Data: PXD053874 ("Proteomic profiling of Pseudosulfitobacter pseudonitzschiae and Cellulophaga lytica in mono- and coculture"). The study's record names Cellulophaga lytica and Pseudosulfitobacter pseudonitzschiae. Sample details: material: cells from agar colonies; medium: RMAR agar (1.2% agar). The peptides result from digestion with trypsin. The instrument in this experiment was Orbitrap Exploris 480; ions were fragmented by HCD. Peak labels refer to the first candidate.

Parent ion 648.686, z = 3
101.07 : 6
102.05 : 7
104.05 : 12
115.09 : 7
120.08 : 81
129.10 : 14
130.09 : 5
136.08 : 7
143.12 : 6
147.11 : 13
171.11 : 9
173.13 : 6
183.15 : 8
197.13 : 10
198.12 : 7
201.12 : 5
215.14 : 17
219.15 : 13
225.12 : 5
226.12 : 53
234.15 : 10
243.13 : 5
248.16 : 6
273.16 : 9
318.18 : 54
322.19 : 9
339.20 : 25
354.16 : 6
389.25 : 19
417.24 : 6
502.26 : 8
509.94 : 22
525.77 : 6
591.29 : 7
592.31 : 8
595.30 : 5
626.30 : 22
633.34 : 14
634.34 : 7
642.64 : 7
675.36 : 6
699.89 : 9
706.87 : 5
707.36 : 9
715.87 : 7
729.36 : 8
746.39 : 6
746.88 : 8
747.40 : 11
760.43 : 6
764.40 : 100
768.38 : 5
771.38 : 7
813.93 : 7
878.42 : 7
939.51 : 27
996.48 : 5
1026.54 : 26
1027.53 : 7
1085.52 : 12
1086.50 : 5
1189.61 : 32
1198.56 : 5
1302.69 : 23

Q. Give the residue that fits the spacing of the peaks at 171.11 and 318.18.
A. The match is phenylalanine (F): gap 147.07, residue mass 147.07.

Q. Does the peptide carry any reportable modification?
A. Negative.

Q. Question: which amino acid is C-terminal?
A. K (lysine).

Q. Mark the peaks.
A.
ion	m/z
y1	147.11
y2	234.15
y5	592.31
y6	729.36
y8	939.51
y9	1026.54
y10	1189.61
y10^2	595.30
y11	1302.69
y12^2	715.87
y13^2	764.40
y14^2	813.93
b2	171.11
b3	318.18
b4	417.24
y1-H2O	129.10
y1-NH3	130.09
y12-H2O^2	706.87
y12-NH3^2	707.36
a2	143.12
a4	389.25
internal LS-CO	173.13
internal VP	197.13
internal PQ-CO	198.12
internal LS	201.12
internal PQ	226.12
internal PQI	339.20
internal PQIY	502.26
Imm-Q	101.07
Imm-M	104.05
Imm-F	120.08
Imm-Y	136.08

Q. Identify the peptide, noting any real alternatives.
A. LGFVPQIYSPLHNMLSK
Match confidence: confident, 99%

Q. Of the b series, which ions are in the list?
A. b2, b3 and b4.

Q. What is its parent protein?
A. Glycerophosphoryl diester phosphodiesterase (Celly_0551, F0RA57, Cellulophaga lytica), residues 247 to 263.